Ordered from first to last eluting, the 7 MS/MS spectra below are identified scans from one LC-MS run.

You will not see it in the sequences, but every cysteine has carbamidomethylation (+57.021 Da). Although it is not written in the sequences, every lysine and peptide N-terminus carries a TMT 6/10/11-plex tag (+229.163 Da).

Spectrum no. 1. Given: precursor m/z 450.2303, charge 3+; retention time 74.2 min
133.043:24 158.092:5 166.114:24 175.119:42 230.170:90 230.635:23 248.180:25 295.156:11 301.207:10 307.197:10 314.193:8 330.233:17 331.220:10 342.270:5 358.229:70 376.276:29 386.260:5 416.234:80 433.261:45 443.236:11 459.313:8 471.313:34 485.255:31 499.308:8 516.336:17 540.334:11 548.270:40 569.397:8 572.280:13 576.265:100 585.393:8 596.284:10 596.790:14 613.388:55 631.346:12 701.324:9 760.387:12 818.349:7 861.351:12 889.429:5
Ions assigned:
175.119 → y1
331.220 → y2
166.114 → y2++
230.635 → y3++
295.156 → y4++
358.229 → b1
471.313 → b2
631.346 → b3
760.387 → b4
889.429 → b5
158.092 → y1-NH3
314.193 → y2-NH3
443.236 → y3-NH3
572.280 → y4-NH3
701.324 → y5-NH3
861.351 → y6-NH3
330.233 → a1
133.043 → Imm-C(cam)
230.170 → intact tag
Proposed sequence: QLCEEERR, 90%
Explained intensity: 45%
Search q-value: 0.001

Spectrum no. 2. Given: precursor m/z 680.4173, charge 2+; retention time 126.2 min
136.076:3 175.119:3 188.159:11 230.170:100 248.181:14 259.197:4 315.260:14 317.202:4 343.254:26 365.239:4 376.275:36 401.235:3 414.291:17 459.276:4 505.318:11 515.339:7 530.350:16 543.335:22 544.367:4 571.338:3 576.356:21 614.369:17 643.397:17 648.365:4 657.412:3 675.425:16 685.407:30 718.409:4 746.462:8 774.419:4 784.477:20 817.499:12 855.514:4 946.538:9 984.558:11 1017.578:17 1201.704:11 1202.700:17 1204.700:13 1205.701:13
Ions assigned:
376.275 → y1
505.318 → y2
576.356 → y3
675.425 → y4
746.462 → y5
817.499 → y6
946.538 → y7
1017.578 → y8
343.254 → b1
414.291 → b2
543.335 → b3
614.369 → b4
685.407 → b5
784.477 → b6
855.514 → b7
984.558 → b8
657.412 → y4-H2O
315.260 → a1
515.339 → a3
230.170 → intact tag
Proposed sequence: LAEAAVAEK, 99%
Explained intensity: 72%
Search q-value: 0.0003

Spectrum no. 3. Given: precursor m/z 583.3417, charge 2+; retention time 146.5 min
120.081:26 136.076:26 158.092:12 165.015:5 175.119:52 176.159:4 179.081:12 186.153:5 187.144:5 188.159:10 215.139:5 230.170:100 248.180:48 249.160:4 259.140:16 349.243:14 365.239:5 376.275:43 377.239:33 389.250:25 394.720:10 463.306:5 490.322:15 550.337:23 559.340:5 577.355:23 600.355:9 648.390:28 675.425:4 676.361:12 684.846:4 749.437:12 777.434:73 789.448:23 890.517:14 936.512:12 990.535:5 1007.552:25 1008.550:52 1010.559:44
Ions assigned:
175.119 → y1
389.250 → y3
676.361 → y6
789.448 → y7
377.239 → b1
490.322 → b2
577.355 → b3
648.390 → b4
777.434 → b5
890.517 → b6
158.092 → y1-NH3
259.140 → y2-NH3
559.340 → b3-H2O
349.243 → a1
749.437 → a5
187.144 → LT-CO internal
215.139 → LT internal
120.081 → Imm-F
230.170 → intact tag
Proposed sequence: FLSAELTR, 99%
Explained intensity: 58%
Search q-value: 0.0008

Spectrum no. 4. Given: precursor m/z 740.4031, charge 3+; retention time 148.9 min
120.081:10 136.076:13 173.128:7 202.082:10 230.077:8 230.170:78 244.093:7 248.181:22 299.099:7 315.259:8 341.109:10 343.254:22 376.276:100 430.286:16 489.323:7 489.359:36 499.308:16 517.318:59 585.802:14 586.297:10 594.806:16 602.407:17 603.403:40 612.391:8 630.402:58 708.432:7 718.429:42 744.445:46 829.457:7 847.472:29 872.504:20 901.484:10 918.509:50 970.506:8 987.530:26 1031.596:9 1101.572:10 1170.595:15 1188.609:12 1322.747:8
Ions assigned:
376.276 → y1
489.359 → y2
603.403 → y3
718.429 → y4
847.472 → y5
918.509 → y6
1031.596 → y7
343.254 → b1
430.286 → b2
517.318 → b3
630.402 → b4
744.445 → b5
872.504 → b6
987.530 → b7
1101.572 → b8
1188.609 → b9
829.457 → y5-H2O
901.484 → y6-NH3
499.308 → b3-H2O
612.391 → b4-H2O
970.506 → b7-NH3
1170.595 → b9-H2O
315.259 → a1
489.323 → a3
602.407 → a4
202.082 → NS internal
230.077 → DN internal
244.093 → QD internal
230.170 → intact tag
Proposed sequence: LSSLNQDNSLAEDNLK, 99%
Explained intensity: 86%
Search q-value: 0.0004

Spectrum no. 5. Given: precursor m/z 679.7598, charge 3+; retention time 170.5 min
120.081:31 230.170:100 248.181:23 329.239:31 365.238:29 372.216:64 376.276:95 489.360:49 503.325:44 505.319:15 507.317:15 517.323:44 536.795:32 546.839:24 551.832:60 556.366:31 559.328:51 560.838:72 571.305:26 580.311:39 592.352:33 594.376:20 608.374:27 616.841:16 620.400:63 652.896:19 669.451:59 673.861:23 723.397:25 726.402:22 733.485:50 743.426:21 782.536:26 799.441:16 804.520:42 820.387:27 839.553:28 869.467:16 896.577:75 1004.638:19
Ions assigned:
376.276 → y1
489.360 → y2
620.400 → y3
733.485 → y4
804.520 → y5
1004.638 → y7
329.239 → b1
556.366 → b4
669.451 → b5
782.536 → b6
839.553 → b7
896.577 → b8
517.323 → b9++
560.838 → b10++
652.896 → b12++
551.832 → b10-H2O++
608.374 → b11-H2O++
230.170 → intact tag
Proposed sequence: VLGGLLGGHSLAIMLK, 99%
Explained intensity: 59%
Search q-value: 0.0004

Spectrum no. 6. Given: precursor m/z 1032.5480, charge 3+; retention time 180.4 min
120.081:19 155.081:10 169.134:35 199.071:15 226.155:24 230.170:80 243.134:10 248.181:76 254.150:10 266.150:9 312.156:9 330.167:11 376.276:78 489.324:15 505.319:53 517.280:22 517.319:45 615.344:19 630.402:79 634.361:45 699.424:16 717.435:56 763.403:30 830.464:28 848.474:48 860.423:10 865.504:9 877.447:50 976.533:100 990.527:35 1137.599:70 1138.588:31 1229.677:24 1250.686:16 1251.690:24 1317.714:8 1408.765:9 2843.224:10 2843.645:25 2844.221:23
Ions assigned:
376.276 → y1
505.319 → y2
634.361 → y3
763.403 → y4
877.447 → y5
990.527 → y6
1137.599 → y7
1250.686 → y8
1408.765 → y10
517.319 → b3
630.402 → b4
717.435 → b5
848.474 → b6
976.533 → b7
1229.677 → b10
860.423 → y5-NH3
699.424 → b5-H2O
830.464 → b6-H2O
489.324 → a3
155.081 → GP internal
243.134 → EL internal
254.150 → GPV internal
312.156 → SEL-H2O internal
330.167 → SEL internal
120.081 → Imm-F
230.170 → intact tag
1251.690 → y8 iso1
Proposed sequence: SSLISMQGPVSELESAIFLNEEEK, 99%
Explained intensity: 76%
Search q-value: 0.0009

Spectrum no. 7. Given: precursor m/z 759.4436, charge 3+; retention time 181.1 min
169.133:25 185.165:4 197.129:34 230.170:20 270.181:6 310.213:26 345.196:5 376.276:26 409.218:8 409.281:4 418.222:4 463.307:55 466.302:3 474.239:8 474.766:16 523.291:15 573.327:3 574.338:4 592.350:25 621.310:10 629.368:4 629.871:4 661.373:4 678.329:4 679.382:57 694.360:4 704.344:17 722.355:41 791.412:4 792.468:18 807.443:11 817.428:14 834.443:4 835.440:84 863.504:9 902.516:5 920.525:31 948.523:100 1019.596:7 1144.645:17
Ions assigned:
376.276 → y1
463.307 → y2
592.350 → y3
679.382 → y4
792.468 → y5
863.504 → y6
920.525 → y7
1019.596 → y8
345.196 → b1
474.239 → b2
621.310 → b3
722.355 → b4
835.440 → b5
948.523 → b6
1144.645 → b8
574.338 → y3-H2O
661.373 → y4-H2O
902.516 → y7-H2O
704.344 → b4-H2O
817.428 → b5-H2O
694.360 → a4
807.443 → a5
169.133 → PV-CO internal
197.129 → PV internal
270.181 → LVG internal
310.213 → IPV internal
409.281 → PVLV internal
466.302 → PVLVG internal
230.170 → intact tag
Proposed sequence: DEFTIIPVLVGALSESK, 99%
Explained intensity: 91%
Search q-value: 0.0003

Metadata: Sample species: Homo sapiens. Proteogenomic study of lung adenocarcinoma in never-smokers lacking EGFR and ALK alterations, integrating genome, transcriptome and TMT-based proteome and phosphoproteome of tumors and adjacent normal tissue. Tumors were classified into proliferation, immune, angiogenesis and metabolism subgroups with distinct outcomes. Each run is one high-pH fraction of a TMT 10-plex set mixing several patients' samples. The sample: material: lung tissue; clinical group: never-smoker lung adenocarcinoma without EGFR or ALK alteration; extract: tryptic peptides, high-pH reversed-phase fraction, global proteome; fraction: 14. Digestion protease: trypsin. Instrument: Q Exactive (fragmentation by HCD).